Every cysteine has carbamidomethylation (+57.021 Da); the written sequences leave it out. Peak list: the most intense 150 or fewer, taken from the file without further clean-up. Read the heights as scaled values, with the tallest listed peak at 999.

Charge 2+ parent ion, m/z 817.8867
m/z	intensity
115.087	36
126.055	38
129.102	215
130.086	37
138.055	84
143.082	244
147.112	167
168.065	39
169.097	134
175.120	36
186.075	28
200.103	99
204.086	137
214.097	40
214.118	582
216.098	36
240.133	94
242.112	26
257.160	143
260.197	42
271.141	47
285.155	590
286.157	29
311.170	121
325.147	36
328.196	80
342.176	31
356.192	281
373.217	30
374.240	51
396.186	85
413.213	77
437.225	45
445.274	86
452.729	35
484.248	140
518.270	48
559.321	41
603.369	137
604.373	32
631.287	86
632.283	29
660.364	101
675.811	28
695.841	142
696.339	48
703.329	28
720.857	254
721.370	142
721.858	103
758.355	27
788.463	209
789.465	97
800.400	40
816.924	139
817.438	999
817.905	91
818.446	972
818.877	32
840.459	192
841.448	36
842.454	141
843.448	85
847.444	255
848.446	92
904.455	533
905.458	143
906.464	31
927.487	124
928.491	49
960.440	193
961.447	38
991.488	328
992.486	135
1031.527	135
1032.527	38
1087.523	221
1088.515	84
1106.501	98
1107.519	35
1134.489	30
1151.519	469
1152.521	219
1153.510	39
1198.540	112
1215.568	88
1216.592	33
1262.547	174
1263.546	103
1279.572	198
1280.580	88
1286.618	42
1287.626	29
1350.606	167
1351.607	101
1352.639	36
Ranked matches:
1. AAAAAQCSPM(+15.99)TNANIK | almost certain
Modifications: oxidation on M10; Error: +2.2 ppm; Intensity explained: 52%; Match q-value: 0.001; Source protein: Cytochrome b-c1 complex subunit 2, mitochondrial (100124277, A0A7M6UFT2); Position in protein: 21-36; Protein's organism: Nasonia vitripennis; Peptide ends: one end was not made by the enzyme
Annotation:
147.11 y1 +K
260.20 y2 +I
374.24 y3 +N
445.27 y4 +A
559.32 y5 +N
660.36 y6 +T
904.46 y8 +PM(+15.99)
452.73 y8++
991.49 y9 +S
1151.52 y10 +C
1279.57 y11 +Q
1350.61 y12 +A
675.81 y12++
143.08 b2 +AA
214.12 b3 +A
285.16 b4 +A
356.19 b5 +A
484.25 b6 +Q
129.10 y1-H2O
130.09 y1-NH3
840.46 y8-CH4SO
927.49 y9-CH4SO
1087.52 y10-CH4SO
1134.49 y10-NH3
1262.55 y11-NH3
631.29 y11-H2O++
1286.62 y12-CH4SO
115.09 a2
257.16 a4
328.20 a5
200.10 int(AQ)
216.10 int(TN)
271.14 int(AAQ)
342.18 int(AAAQ)
413.21 int(NANI)
286.16 b4 13C
905.46 y8 13C
906.46 y8 13C2
928.49 y9-CH4SO 13C
992.49 y9 13C
1152.52 y10 13C
1263.55 y11-NH3 13C
1280.58 y11 13C
1287.63 y12-CH4SO 13C
1351.61 y12 13C

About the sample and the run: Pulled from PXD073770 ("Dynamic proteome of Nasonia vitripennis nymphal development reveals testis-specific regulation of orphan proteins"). The material is from Nasonia vitripennis. The peptides result from digestion with trypsin. These spectra were measured on Q Exactive HF.